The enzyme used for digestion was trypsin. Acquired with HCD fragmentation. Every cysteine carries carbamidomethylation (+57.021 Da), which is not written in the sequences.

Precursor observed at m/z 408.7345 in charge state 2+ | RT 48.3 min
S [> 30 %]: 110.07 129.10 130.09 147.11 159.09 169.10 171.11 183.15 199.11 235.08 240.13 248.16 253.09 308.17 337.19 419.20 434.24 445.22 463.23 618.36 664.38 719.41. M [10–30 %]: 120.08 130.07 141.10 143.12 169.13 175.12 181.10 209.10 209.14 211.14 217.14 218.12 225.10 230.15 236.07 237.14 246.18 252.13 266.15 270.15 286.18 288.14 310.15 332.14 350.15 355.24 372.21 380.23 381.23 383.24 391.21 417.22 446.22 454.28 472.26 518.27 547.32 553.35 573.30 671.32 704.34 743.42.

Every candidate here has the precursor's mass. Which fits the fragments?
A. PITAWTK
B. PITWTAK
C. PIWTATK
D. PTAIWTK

Candidate D.

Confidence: 99%
Ions assigned: y1 (147.11); y2 (248.16); y3 (434.24); y4 (547.32); y5 (618.36); y6 (719.41); b2 (199.11); b3 (270.15); y1-H2O (129.10); y1-NH3 (130.09); y2-H2O (230.15); b2-H2O (181.10); b3-H2O (252.13); a2 (171.11); int TAI (286.18); int TAIW (472.26); imm. W (159.09)